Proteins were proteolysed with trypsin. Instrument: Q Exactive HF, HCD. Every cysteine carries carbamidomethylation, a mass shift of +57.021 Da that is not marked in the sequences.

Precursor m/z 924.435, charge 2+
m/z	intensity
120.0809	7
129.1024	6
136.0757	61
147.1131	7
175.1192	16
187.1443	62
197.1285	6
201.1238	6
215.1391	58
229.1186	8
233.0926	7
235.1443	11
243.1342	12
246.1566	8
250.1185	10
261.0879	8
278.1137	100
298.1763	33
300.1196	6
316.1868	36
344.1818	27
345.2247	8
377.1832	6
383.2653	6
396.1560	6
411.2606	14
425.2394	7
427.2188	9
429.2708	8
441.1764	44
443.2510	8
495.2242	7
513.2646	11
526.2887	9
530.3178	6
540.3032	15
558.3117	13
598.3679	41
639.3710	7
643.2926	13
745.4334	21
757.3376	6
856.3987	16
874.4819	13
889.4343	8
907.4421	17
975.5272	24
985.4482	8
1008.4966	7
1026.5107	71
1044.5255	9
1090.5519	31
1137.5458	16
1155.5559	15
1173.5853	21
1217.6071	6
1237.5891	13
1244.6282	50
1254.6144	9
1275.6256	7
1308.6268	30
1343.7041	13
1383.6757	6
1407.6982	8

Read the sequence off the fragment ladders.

Converting the precursor at m/z 924.435 (2+) to neutral mass gives 1846.855 Da.

y series read C-terminus first; origin at water plus a proton (19.018):
y1 175.1192: +156.1014 = R
y2 246.1566: +71.0374 = A
y3 345.2247: +99.0681 = V
y(n) 598.3679: +253.1432 = a gap, perhaps P + R
y(n) 745.4334: +147.0655 = F
y(n) 874.4819: +129.0485 = E
y(n) 975.5272: +101.0453 = T
y(n) 1090.5519: +115.0247 = D
y(n) 1237.5891: +147.0372 = M(+15.99)
y(n) 1308.6268: +71.0377 = A
y(n) 1407.6982: +99.0714 = V
From the end of the y ladder to the whole peptide (MH+): 440.16 = residues left unassigned

The b ions, taken from the N-terminus, build up from a proton (1.007):
b2 278.1137: +277.1064 = a gap, perhaps N + Y
b3 441.1764: +163.0627 = Y

So far the sequence reads {277.1064}YVAM(+15.99)DTEF{253.1432}VAR, with masses in place of the unread parts.

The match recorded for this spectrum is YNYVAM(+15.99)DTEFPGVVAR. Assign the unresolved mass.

Gap 277.1064 -> YN (277.106)
Gap 253.1432 -> PGV (253.143)
The whole peptide comes to 1846.856 Da, against 1846.855 measured.

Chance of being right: 0.99
Labelled peaks: 120.0809 is imm. F | 136.0757 is imm. Y | 175.1192 is y1 | 246.1566 is y2 | 250.1185 is a2 | 261.0879 is b2-NH3 | 278.1137 is b2 | 345.2247 is y3 | 377.1832 is internal NYV | 441.1764 is b3 | 598.3679 is y6 | 745.4334 is y7 | 874.4819 is y8 | 975.5272 is y9 | 1090.5519 is y10 | 1173.5853 is y11-CH4SO | 1237.5891 is y11 | 1244.6282 is y12-CH4SO | 1308.6268 is y12 | 1343.7041 is y13-CH4SO | 1407.6982 is y13